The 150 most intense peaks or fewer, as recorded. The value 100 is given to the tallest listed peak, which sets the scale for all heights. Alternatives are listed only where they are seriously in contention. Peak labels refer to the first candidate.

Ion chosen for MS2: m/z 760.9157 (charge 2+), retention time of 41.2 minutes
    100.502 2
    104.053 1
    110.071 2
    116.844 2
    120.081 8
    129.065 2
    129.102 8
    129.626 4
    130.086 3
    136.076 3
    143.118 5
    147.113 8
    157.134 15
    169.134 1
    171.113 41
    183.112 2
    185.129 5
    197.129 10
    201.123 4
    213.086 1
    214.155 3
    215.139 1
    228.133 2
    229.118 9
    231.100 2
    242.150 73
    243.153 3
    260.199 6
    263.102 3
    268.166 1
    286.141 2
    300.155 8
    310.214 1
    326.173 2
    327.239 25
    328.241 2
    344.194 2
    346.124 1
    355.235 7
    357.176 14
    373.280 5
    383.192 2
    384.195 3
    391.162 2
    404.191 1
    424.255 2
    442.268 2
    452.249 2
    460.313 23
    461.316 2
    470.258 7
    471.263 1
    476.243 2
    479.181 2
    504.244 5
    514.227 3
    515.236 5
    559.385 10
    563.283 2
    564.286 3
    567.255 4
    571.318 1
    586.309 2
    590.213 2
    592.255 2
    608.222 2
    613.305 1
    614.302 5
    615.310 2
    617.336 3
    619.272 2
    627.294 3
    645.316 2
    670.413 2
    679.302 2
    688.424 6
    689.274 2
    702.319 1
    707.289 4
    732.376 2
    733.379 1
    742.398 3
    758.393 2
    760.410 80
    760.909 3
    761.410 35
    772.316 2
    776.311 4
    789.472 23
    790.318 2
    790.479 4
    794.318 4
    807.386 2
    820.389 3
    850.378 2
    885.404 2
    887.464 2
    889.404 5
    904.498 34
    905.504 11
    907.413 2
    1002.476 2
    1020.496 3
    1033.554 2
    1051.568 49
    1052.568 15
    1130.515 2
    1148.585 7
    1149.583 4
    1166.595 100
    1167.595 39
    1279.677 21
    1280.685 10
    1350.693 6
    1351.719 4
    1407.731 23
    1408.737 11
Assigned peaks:
147.113: y1
260.199: y2
373.280: y3
460.313: y4
559.385: y5
688.424: y6
789.472: y7
904.498: y8
1051.568: y9
1166.595: y10
1279.677: y11
1407.731: y13
171.113: b2
242.150: b3
355.235: b4
470.258: b5
129.102: y1-H2O
130.086: y1-NH3
670.413: y6-H2O
887.464: y8-NH3
1033.554: y9-H2O
1148.585: y10-H2O
452.249: b5-H2O
143.118: a2
214.155: a3
327.239: a4
442.268: a5
760.909: prec++
129.065: int. GA
157.134: int. AI-CO
183.112: int. SL-H2O
185.129: int. AI
201.123: int. SL
213.086: int. TE-H2O
229.118: int. ID
231.100: int. TE
263.102: int. DF
300.155: int. AID
346.124: int. DTE
357.176: int. GAID
479.181: int. DFDT
120.081: immonium F
243.153: b3 iso1
328.241: a4 iso1
461.316: y4 iso1
471.263: b5 iso1
790.479: y7 iso1
905.504: y8 iso1
1052.568: y9 iso1
1149.583: y10-H2O iso1
1167.595: y10 iso1
1280.685: y11 iso1
1408.737: y13 iso1
Proposed peptide: IGAIDFDTEVSLLK, probability 99%
Bonds covered: 13 of 13
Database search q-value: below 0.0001
From protein: Mandelate racemase/muconate lactonizing protein (Celly_2694, F0RAE8)
Position in protein: 150-163
Organism: Cellulophaga lytica
Neutral mass: 1519.817 Da
Residues the ladder does not order: none

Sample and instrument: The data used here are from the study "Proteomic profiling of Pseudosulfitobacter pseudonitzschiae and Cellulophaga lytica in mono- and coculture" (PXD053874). Species listed for the study: Cellulophaga lytica and Pseudosulfitobacter pseudonitzschiae. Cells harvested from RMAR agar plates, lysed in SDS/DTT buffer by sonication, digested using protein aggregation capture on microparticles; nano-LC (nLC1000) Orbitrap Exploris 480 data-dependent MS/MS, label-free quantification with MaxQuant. Conditions of this sample: material: cells from agar colonies; medium: RMAR agar (1.2% agar). Protease: trypsin. The measurements used Orbitrap Exploris 480 as the mass spectrometer and HCD for fragmentation.